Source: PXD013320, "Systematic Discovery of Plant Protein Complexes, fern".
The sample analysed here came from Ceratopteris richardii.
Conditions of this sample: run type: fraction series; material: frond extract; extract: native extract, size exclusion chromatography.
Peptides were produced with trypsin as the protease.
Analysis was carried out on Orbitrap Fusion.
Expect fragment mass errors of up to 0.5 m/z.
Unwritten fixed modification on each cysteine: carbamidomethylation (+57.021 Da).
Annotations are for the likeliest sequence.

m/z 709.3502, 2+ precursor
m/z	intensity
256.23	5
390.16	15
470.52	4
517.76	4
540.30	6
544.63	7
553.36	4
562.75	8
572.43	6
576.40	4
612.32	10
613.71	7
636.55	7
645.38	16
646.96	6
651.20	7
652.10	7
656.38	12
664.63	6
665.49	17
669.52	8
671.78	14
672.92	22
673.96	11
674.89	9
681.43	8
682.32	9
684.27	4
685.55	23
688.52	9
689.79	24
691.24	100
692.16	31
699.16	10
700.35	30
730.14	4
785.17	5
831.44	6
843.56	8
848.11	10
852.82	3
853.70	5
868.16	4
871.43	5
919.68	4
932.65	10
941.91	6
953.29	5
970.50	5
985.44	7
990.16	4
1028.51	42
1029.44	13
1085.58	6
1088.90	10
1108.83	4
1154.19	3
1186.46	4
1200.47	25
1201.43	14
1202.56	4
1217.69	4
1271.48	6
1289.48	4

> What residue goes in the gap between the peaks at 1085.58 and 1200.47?
Delta = 114.89; match: aspartate (D) (residue mass 115.03).

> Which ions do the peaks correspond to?
390.16  y4
576.40  y6
831.44  y9
1217.69  y12
684.27  b6
1028.51  b10
1085.58  b11
1200.47  b12
1271.48  b13
970.50  y10-NH3
656.38  a6
700.35  parent-H2O²⁺
1029.44  b10 isotope
1201.43  b12 isotope

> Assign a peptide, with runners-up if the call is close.
SLETRPTGADGDAK
How sure: 99%

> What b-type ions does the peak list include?
b6, b10, b11, b12 and b13.